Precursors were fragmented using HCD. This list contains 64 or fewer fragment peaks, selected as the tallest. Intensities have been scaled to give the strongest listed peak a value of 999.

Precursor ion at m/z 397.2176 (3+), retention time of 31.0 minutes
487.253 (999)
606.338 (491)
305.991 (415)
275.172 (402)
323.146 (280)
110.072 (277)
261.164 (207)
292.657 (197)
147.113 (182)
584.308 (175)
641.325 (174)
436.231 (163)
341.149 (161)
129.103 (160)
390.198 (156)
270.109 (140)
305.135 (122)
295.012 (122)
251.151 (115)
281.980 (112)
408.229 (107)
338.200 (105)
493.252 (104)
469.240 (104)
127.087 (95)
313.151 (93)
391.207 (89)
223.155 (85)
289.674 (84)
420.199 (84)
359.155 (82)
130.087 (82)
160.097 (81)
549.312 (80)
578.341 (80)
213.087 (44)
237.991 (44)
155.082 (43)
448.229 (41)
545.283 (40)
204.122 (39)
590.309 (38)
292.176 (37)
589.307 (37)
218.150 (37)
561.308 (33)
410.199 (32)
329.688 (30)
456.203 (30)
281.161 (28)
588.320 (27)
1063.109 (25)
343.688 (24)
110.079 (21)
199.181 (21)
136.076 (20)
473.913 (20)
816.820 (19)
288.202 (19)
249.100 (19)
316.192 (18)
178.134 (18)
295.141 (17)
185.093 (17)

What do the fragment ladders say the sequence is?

A precursor at m/z 397.2176 with charge 3+ means a neutral mass of 1188.631 Da.

The y series is read from the C-terminus and starts from water plus a proton (19.018):
y1 147.113: +128.095 = K
y2 218.150: +71.037 = A
y3 275.172: +57.022 = G
y4 390.198: +115.026 = D
y5 487.253: +97.055 = P
y6 584.308: +97.055 = P
y7 641.325: +57.017 = G
Taking the last y ion from MH+ leaves 548.31 = a stretch that the mass alone does not identify

b series read N-terminus first; origin at a proton (1.007):
b? 323.146: +322.139 = a stretch that the mass alone does not identify
b? 436.231: +113.085 = L/I
b? 549.312: +113.081 = L/I
b? 606.338: +57.026 = G

Putting the steps together: [322.139 Da]LLGPPDGAK. This is not a full sequence. L stands for leucine or isoleucine, which have the same mass.

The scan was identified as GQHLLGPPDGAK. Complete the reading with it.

The gap of 322.139 is GQH, calculated 322.139.
The peptide's calculated mass is 1188.625 Da.

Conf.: 0.99
Ion assignments: y1 (147.113); y2 (218.150); y3 (275.172); y4 (390.198); y5 (487.253); y6 (584.308); y6(2+) (292.657); y7 (641.325); b3 (323.146); b4 (436.231); b5 (549.312); b6 (606.338); y1-18 (129.103); y1-17 (130.087); y5-18 (469.240); b3-18 (305.135); b6-18 (588.320); b6-17 (589.307); b7-17(2+) (343.688); a6 (578.341); GP-28 internal (127.087); GP internal (155.082); PD-28 internal (185.093); PD internal (213.087); HL-28 internal (223.155); HL internal (251.151); PDG internal (270.109); PDGA internal (341.149); H immonium (110.072)